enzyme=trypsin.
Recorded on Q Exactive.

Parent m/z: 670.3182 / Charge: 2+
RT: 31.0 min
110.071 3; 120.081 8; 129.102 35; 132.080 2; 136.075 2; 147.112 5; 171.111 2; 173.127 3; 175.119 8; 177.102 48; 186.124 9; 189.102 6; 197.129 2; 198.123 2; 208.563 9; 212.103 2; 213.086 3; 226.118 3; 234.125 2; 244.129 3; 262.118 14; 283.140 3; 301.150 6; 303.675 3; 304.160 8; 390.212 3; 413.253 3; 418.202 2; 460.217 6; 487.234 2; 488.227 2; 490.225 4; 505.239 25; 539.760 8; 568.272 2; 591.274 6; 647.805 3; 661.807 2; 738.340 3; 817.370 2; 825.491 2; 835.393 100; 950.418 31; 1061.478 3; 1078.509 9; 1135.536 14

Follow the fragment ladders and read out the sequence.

The precursor m/z of 670.3182 at charge 2+ translates to a neutral mass of 1338.622 Da.

y series | from C-terminus | start H2O + H+ (19.018):
y1 175.119: +156.101 = R
y2 304.160: +129.041 = E
y 490.225: +186.065 = perhaps W, or A + D, or E + G (order unknown)
y 591.274: +101.049 = T
y 738.340: +147.066 = F
y 835.393: +97.053 = P
y 950.418: +115.025 = D
y 1078.509: +128.091 = K
y 1135.536: +57.027 = G
From the last y ion to the whole peptide (MH+): 204.09 = F with the terminal +57.02

b ions read from the N-terminal end; the starting point is a proton (1.007):
b2 262.118: +261.111 = perhaps F + N (order unknown)
b3 390.212: +128.094 = K
b4 505.239: +115.027 = D

Reading, N- to C-terminus: [+57.0215]-FGKDPFT(186.065 Da)ER (unresolved stretches are given as masses).

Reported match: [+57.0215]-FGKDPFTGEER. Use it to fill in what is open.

186.065 = GE (calculated 186.064)
Calculated mass 1338.620 Da; observed 1338.622 Da.

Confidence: 0.85
Peak labels: 120.081 imm(F), 175.119 y1, 177.102 a1, 186.124 GK internal, 213.086 DP internal, 234.125 a2, 244.129 KD internal, 262.118 b2, 301.150 GKD internal, 304.160 y2, 390.212 b3, 418.202 y7^2, 487.234 b4-H2O, 490.225 y4, 505.239 b4, 539.760 y9^2, 568.272 y10^2, 591.274 y5, 661.807 prec-NH3^2, 738.340 y6, 835.393 y7, 950.418 y8, 1061.478 y9-NH3, 1078.509 y9, 1135.536 y10